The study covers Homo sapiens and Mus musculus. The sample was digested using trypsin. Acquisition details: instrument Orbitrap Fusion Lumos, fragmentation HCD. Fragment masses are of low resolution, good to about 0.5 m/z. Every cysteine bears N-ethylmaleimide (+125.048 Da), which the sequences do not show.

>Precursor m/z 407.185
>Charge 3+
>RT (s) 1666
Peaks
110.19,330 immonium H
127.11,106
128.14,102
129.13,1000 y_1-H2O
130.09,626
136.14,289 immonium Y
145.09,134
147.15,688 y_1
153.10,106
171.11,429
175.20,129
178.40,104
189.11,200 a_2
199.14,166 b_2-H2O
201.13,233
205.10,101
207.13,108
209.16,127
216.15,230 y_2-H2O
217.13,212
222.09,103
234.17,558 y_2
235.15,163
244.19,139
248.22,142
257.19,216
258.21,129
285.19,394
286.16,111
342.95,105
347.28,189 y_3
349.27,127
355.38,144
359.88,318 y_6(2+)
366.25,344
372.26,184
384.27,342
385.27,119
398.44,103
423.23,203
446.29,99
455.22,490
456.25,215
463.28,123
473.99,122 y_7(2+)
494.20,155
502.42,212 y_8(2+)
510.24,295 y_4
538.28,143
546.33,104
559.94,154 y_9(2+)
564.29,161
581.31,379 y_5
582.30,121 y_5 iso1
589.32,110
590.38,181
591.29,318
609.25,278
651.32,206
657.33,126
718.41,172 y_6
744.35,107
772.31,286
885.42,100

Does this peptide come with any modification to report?
Modifications to report: none.

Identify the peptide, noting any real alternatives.
TDGCHAYLSK
Probability: 99%

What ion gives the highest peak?
The peak at m/z 129.13 belongs to y_1-H2O, i.e. the last residue (K), charge 1+ after loss of water.

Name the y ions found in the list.
y1, y2, y3, y4, y5, y6, y7, y8 and y9.